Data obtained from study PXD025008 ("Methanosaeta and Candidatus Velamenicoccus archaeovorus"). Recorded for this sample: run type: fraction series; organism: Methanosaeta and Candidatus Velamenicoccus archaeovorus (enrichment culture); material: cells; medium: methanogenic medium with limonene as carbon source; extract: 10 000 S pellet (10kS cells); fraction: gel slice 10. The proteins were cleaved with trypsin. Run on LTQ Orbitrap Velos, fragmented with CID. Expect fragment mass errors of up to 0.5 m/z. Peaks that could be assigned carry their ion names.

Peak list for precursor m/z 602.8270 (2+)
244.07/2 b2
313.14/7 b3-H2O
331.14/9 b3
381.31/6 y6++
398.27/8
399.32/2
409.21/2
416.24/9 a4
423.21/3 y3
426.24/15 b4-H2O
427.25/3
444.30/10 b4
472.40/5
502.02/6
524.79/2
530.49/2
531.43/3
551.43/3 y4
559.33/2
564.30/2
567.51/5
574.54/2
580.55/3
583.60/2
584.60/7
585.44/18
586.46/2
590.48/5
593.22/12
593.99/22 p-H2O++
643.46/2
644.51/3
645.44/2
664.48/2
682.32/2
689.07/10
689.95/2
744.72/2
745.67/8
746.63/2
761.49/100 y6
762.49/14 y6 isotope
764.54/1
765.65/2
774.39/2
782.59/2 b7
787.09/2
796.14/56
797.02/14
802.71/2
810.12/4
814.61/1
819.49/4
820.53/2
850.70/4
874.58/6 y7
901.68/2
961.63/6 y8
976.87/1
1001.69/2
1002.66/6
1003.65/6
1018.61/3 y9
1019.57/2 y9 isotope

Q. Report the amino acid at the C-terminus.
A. The residue is arginine (R).

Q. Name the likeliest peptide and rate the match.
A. WGSIPLQTFR - 99%

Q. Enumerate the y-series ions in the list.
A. y3, y4, y6, y7, y8 and y9.